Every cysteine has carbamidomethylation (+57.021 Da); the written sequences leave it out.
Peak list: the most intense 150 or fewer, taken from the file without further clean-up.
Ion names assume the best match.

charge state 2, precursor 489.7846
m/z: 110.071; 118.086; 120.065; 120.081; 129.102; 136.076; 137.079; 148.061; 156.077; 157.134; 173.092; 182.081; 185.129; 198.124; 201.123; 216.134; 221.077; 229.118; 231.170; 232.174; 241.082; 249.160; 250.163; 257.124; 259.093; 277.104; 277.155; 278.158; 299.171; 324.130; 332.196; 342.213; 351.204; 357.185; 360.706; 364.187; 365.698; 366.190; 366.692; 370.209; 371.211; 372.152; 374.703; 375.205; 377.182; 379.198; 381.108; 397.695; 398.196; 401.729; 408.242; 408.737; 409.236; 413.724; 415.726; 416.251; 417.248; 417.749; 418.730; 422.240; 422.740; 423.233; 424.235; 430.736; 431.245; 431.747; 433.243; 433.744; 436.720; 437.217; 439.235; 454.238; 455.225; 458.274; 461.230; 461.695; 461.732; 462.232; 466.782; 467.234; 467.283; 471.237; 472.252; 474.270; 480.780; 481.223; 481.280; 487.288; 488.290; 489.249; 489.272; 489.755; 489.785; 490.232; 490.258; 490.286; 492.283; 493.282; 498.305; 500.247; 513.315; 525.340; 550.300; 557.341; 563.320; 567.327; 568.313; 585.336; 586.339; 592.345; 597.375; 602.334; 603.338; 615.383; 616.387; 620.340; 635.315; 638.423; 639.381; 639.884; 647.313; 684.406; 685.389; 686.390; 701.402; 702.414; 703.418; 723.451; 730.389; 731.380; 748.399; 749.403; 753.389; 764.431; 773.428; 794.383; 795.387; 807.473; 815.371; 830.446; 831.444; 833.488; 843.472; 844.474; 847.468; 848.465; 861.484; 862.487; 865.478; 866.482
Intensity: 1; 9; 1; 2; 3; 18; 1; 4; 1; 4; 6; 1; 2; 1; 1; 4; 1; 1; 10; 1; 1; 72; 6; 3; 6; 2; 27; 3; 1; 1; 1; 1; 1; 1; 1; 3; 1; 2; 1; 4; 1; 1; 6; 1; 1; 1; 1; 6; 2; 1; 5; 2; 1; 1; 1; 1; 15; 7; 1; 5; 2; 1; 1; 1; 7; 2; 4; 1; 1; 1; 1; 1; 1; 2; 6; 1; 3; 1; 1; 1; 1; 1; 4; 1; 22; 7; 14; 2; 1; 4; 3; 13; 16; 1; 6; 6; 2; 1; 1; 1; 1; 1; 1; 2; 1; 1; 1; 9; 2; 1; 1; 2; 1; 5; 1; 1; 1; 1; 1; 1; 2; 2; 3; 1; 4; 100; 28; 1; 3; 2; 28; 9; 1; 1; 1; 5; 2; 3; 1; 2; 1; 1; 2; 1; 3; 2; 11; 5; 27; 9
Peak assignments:
118.086	y1
231.170	y2
416.251	y4
487.288	y5
615.383	y6
702.414	y7
865.478	y8
433.243	y8++
277.155	b2
364.187	b3
492.283	b4
563.320	b5
620.340	b6
748.399	b7
374.703	b7++
861.484	b8
431.245	b8++
684.406	y7-H2O
685.389	y7-NH3
847.468	y8-H2O
424.235	y8-H2O++
474.270	b4-H2O
602.334	b6-H2O
730.389	b7-H2O
365.698	b7-H2O++
366.190	b7-NH3++
843.472	b8-H2O
422.240	b8-H2O++
249.160	a2
592.345	a6
833.488	a8
480.780	parent-H2O++
489.785	parent++
198.124	internal-SK-H2O
216.134	internal-SK
257.124	internal-AGQ
299.171	internal-GQI
370.209	internal-AGQI
379.198	internal-YSK
136.076	Y immonium
137.079	Y immonium isotope
232.174	y2 isotope
250.163	a2 isotope
278.158	b2 isotope
366.692	b7-NH3++ isotope
371.211	internal-AGQI isotope
375.205	b7++ isotope
422.740	b8-H2O++ isotope
431.747	b8++ isotope
433.744	y8++ isotope
481.280	parent-H2O++ isotope
488.290	y5 isotope
490.286	parent++ isotope
493.282	b4 isotope
603.338	b6-H2O isotope
616.387	y6 isotope
686.390	y7-NH3 isotope
703.418	y7 isotope
749.403	b7 isotope
844.474	b8-H2O isotope
848.465	y8-H2O isotope
862.487	b8 isotope
866.482	y8 isotope
ID: LYSKAGQIV, almost certain, 99%
Modifications: none | Mass error: +0.1 ppm | Matched intensity: 73% | Bonds covered: 8 of 8 | Observed mass: 977.555 Da | Order not fixed by the main ion series: none

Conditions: Sample conditions: run type: standard. Fragmentation mode: HCD. Material: synthetic peptides.